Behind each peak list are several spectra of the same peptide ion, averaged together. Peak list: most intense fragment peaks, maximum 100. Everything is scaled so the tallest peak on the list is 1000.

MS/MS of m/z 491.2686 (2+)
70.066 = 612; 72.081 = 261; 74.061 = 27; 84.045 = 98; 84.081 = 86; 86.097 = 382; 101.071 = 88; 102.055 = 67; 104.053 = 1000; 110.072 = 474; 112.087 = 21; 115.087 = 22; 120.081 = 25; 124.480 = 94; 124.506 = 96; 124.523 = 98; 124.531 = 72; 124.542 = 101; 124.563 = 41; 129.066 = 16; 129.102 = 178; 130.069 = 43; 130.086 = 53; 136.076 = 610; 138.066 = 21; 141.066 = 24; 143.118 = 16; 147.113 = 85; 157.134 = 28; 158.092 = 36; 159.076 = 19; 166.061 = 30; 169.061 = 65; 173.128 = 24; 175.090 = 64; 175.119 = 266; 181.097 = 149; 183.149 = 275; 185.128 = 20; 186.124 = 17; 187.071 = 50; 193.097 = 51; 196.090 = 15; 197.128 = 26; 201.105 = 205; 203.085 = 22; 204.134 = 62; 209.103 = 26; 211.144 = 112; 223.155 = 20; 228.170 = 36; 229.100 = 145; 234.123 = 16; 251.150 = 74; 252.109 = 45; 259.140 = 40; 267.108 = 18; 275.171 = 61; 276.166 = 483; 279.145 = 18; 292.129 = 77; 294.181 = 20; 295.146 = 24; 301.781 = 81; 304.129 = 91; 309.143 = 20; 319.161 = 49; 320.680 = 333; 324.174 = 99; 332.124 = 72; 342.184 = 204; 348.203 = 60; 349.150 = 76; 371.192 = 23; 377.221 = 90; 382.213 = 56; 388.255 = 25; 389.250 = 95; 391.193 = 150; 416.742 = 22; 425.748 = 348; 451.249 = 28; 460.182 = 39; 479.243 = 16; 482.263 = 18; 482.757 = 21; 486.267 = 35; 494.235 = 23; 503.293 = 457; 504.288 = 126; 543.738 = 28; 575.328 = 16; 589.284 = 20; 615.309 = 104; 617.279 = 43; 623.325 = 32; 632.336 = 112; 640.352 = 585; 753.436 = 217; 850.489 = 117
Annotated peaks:
175.119: y_1
276.166: y_2
389.250: y_3
503.293: y_4
640.352: y_5
320.680: y_5^2
753.436: y_6
377.221: y_6^2
850.489: y_7
425.748: y_7^2
229.100: b_2
342.184: b_3
479.243: b_4
158.092: y_1-NH3
259.140: y_2-NH3
486.267: y_4-NH3
623.325: y_5-NH3
416.742: y_7-H2O^2
324.174: b_3-H2O
201.105: a_2
451.249: a_4
482.263: p-H2O^2
482.757: p-NH3^2
183.149: internal-PL-CO
211.144: internal-PL
223.155: internal-LH-CO
251.150: internal-LH
252.109: internal-HN
348.203: internal-PLH
575.328: internal-PLHNL
70.066: immonium P
74.061: immonium T
86.097: immonium L/I
104.053: immonium M
110.072: immonium H
112.087: immonium R-NH3
504.288: y_4 M+1
Ranking:
  MPLHNLTR, almost certain
Mods: none | Molecular formula: C42H72N14O11S | Intensity explained: 63% | Bond coverage: 7 of 7 | Source protein: D-cysteine desulfhydrase (dcyD, P76316) | Taxon: Escherichia coli

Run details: Organism of origin: Escherichia coli. Precursor fragmentation: HCD.